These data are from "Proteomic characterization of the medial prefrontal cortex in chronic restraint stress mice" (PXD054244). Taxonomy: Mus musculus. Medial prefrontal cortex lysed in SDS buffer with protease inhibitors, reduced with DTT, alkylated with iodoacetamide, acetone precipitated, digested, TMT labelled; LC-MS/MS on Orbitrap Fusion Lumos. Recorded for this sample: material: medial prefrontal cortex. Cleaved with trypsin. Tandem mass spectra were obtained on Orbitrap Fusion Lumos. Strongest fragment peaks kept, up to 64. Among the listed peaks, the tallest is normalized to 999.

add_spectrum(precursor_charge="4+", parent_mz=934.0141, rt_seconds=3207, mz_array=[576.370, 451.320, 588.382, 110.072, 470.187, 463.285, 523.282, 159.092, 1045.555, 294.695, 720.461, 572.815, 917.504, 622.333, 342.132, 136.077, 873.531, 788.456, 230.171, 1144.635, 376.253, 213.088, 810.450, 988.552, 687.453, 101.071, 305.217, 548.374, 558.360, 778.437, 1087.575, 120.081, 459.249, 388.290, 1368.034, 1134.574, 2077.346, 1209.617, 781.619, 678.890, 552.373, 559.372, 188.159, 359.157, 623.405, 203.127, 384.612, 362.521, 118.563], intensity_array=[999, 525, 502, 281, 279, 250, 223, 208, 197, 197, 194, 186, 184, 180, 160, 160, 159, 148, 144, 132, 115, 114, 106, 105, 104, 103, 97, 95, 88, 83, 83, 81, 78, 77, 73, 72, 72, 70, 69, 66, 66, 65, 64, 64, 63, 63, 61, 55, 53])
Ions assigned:
451.320	y1
588.382	y2
294.695	y2^2
687.453	y3
873.531	y4
988.552	y5
376.253	b1
463.285	b2
576.370	b3
788.456	b5
917.504	b6
1045.555	b7
1144.635	b8
558.360	b3-18
548.374	a3
213.088	internal PD
342.132	internal PDE
470.187	internal PDEQ
101.071	imm. Q
110.072	imm. H
159.092	imm. W
305.217	cleaved tag
Assignment: (tmtpro)-ASIPDEQVVLIDEQLHSPEGLAVDWVHK(tmtpro)
How sure: fairly confident, 90%
Mods: a TMTpro tag on the N-terminus and a TMTpro tag on K28; Precursor mass error: +6.8 ppm; Explained intensity: 66%; Cleavages seen: 12 of 27; Precursor neutral mass: 3732.027 Da; Order not fixed by the main ion series: P4-D5, V9-V23